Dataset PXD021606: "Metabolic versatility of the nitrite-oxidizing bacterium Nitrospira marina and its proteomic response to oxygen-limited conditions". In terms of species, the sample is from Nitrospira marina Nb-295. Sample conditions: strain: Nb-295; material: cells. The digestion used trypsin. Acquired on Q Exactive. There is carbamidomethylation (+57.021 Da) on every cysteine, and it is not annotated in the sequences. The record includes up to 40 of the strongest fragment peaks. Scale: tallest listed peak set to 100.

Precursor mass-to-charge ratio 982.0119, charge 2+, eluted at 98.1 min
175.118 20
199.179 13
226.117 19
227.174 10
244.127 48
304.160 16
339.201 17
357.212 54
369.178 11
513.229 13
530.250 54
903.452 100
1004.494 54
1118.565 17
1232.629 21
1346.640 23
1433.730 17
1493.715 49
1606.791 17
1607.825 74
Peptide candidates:
#1 DKILFDNLTPLYPEER 99%
Chemical formula: C90H139N21O28
Theoretical neutral mass: 1962.0098 Da
Matched intensity: 78%
Backbone bonds with an ion: 9 of 15
Observed mass: 1962.009 Da
Order not shown by the fragments: D1-K2, D6-L8, P10-Y12, P13-E14
Peak annotations:
y(1)	175.12
int(IL-28)	199.18
b(2)-18	226.12
int(IL)	227.17
b(2)	244.13
y(2)	304.16
b(3)-18	339.20
b(3)	357.21
y(4)-17	513.23
y(4)	530.25
y(7)	903.45
y(8)	1004.49
y(11)	1346.64
y(12)	1493.72
y(13)	1606.79